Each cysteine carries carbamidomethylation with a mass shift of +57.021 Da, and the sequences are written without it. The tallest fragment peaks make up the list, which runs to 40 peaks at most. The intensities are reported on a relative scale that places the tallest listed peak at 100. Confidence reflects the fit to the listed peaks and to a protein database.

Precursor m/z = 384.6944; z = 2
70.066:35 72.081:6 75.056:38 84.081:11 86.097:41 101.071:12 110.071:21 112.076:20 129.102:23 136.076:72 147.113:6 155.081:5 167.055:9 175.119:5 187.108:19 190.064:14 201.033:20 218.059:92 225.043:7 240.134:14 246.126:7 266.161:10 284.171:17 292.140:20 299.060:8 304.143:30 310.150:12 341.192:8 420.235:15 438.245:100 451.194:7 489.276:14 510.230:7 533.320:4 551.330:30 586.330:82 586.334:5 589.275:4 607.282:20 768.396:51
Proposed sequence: GCIPGHK
Confidence: 99%
Chemical formula: C32H53N11O9S; Error: -0.8 ppm; Share of listed intensity explained: 48%; Cleavages seen: 5 of 6; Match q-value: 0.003; Protein match: Large ribosomal subunit protein uL3 (rplC, A5FMY1); Protein positions: 191-197; Organism: Flavobacterium johnsoniae; Neutral mass: 767.374 Da; Order not shown by the fragments: G1-C2
Marked peaks: 438.245 is y4, 218.059 is b2, 86.097 is immonium L/I, 70.066 is immonium P, 551.330 is y5, 129.102 is y1-H2O, 110.071 is immonium H, 292.140 is internal PGH, 284.171 is y2, 420.235 is y4-H2O, 190.064 is a2, 84.081 is immonium K-NH3, 266.161 is y2-H2O, 341.192 is y3, 147.113 is y1

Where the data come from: The origin of the sample is Flavobacterium johnsoniae. The sample: strain: CJ1827 (streptomycin-resistant derivative of ATCC 17061); material: cell lysate; medium: Casitone Yeast Extract (CYE); extract: anti-GFP co-immunoprecipitation after DSSO cross-linking. The enzyme used for digestion was trypsin. Acquisition was done on Q Exactive Plus. Fragment m/z values are singly charged equivalents where a charge could be assigned, and as recorded otherwise.